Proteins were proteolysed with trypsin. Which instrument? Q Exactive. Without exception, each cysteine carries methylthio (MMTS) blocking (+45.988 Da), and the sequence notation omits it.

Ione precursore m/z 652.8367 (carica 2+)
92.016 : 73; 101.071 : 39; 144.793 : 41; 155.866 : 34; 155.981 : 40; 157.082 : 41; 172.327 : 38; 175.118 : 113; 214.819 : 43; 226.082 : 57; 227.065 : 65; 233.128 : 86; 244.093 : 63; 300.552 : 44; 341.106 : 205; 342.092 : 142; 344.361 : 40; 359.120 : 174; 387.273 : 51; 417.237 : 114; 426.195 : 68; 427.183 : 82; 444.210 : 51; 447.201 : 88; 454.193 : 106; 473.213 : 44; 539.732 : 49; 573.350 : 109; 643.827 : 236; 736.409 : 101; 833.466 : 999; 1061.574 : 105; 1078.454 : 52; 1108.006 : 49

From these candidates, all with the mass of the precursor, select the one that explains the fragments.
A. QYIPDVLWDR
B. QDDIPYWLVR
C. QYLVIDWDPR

QDDIPYWLVR, candidate B. Ion matches (b and y): 1 for A, 9 for B and 1 for C.

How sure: 99%
Fragment ions: a1 at 101.071, y1 at 175.118, b2-H2O at 226.082, b2-NH3 at 227.065, b2 at 244.093, b3-H2O at 341.106, b3-NH3 at 342.092, b3 at 359.120, y3 at 387.273, y6^2+ at 417.237, int(PYW) at 447.201, b4-H2O at 454.193, y4 at 573.350, p-H2O^2+ at 643.827, y5 at 736.409, y6 at 833.466, y8 at 1061.574